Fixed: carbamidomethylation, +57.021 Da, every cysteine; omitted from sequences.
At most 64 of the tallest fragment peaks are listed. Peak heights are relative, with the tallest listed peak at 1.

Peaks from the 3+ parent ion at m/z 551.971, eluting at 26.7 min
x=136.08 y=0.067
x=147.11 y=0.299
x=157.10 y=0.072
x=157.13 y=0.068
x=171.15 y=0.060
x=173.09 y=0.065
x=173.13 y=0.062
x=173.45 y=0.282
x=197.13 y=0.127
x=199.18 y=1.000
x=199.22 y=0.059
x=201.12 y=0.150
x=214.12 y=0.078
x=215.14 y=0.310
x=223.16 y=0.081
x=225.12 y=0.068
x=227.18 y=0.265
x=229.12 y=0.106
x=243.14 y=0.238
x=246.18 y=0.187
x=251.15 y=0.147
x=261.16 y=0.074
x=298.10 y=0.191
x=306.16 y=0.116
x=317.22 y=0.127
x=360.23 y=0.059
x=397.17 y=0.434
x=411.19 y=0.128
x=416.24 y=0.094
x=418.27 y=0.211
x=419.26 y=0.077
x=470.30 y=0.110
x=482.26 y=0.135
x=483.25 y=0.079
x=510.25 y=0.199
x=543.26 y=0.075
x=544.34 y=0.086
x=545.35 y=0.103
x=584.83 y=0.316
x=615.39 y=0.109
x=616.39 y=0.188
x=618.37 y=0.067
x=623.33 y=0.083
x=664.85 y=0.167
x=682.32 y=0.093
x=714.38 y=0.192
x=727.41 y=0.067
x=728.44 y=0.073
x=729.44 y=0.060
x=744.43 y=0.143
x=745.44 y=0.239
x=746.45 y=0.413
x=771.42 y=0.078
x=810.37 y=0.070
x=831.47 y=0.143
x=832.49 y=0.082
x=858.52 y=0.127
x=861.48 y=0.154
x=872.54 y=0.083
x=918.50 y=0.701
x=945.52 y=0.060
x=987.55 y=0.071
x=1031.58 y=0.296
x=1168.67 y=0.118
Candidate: IIVCHLGN[Deamidated]GASITAVK (confidence 99%)
Modified residues: deamidation on N8
Chemical formula: C72H124N20O22S
Calculated monoisotopic mass: 1652.8920 Da
Explained intensity: 61%
Bonds covered: 12 of 15
Protein match: Acetate kinase (ackA, Q8RED7)
Residues: 204-219
Order taken from the database: A10-I12
Peak labels:
  199.18 a2
  918.50 y10
  397.17 internal-VCH
  746.45 y8
  584.83 y12(2+)
  215.14 internal-IT
  147.11 y1
  1031.58 y11
  227.18 b2
  418.27 y4
  510.25 b10-NH3(2+)
  714.38 y14(2+)
  298.10 internal-CH
  246.18 y2
  664.85 y13(2+)
  861.48 y9
  201.12 y4-NH3(2+)
  251.15 internal-HL
  317.22 y3
  197.13 internal-IT-H2O
  623.33 b5
  223.16 internal-HL-CO
  483.25 b9(2+)
  728.44 y8-H2O
  173.09 internal-TA

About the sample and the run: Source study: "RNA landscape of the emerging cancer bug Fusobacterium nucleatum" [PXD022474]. This one is from Fusobacterium nucleatum subsp. nucleatum ATCC 23726. Conditions of this sample: strain: ATCC 23726. Digestion enzyme: trypsin. Note that the data were acquired on Orbitrap Fusion with HCD fragmentation.